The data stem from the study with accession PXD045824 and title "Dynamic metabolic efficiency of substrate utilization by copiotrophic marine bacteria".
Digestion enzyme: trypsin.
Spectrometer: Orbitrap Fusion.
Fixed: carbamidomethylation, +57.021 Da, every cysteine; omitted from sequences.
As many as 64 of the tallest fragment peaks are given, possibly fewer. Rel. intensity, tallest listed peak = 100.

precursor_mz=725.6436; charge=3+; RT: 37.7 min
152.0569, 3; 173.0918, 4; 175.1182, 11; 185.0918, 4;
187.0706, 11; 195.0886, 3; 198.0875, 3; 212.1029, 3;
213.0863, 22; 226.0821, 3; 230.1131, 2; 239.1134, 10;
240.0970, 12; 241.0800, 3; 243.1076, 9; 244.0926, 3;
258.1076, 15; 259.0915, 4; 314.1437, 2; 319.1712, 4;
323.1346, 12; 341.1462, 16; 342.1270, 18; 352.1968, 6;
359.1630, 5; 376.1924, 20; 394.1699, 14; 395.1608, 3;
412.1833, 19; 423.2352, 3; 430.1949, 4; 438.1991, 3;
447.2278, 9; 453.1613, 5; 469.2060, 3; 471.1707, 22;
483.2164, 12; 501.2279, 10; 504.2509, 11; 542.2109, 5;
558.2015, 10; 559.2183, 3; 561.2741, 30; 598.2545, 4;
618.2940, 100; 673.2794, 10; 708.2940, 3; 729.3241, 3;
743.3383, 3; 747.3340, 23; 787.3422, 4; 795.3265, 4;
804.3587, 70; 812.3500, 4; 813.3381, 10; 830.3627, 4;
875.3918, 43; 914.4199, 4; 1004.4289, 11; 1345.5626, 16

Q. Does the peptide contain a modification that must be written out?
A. None.

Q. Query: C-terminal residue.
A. Arginine, i.e. R.

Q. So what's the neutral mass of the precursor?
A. Applying (m/z − 1.00728) × 3 yields 2173.909 Da.

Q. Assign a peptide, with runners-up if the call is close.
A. EQTAANQSPDEEAGEGGGAGGSR
Assignment confidence: confident
Also possible: -

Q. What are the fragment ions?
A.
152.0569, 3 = ?; 173.0918, 4 = int(TA); 175.1182, 11 = y1; 185.0918, 4 = int(SP);
187.0706, 11 = int(GE); 195.0886, 3 = ?; 198.0875, 3 = ?; 212.1029, 3 = ?;
213.0863, 22 = int(PD); 226.0821, 3 = int(GEG-H2O); 230.1131, 2 = a2; 239.1134, 10 = ?;
240.0970, 12 = b2-H2O; 241.0800, 3 = b2-NH3; 243.1076, 9 = int(NQ); 244.0926, 3 = int(GEG);
258.1076, 15 = b2; 259.0915, 4 = int(EE); 314.1437, 2 = int(ANQ); 319.1712, 4 = y3;
323.1346, 12 = ?; 341.1462, 16 = b3-H2O; 342.1270, 18 = b3-NH3; 352.1968, 6 = ?;
359.1630, 5 = ?; 376.1924, 20 = y4; 394.1699, 14 = y10-NH3++; 395.1608, 3 = ?;
412.1833, 19 = b4-H2O; 423.2352, 3 = ?; 430.1949, 4 = b4; 438.1991, 3 = y11++;
447.2278, 9 = y5; 453.1613, 5 = ?; 469.2060, 3 = ?; 471.1707, 22 = int(PDEE);
483.2164, 12 = b5-H2O; 501.2279, 10 = b5; 504.2509, 11 = y6; 542.2109, 5 = int(PDEEA);
558.2015, 10 = ?; 559.2183, 3 = ?; 561.2741, 30 = y7; 598.2545, 4 = b6-NH3;
618.2940, 100 = y8; 673.2794, 10 = y15++; 708.2940, 3 = y16-NH3++; 729.3241, 3 = y9-H2O;
743.3383, 3 = b7; 747.3340, 23 = y9; 787.3422, 4 = y10-NH3; 795.3265, 4 = ?;
804.3587, 70 = y10; 812.3500, 4 = b8-H2O; 813.3381, 10 = b8-NH3; 830.3627, 4 = b8;
875.3918, 43 = y11; 914.4199, 4 = ?; 1004.4289, 11 = y12; 1345.5626, 16 = y15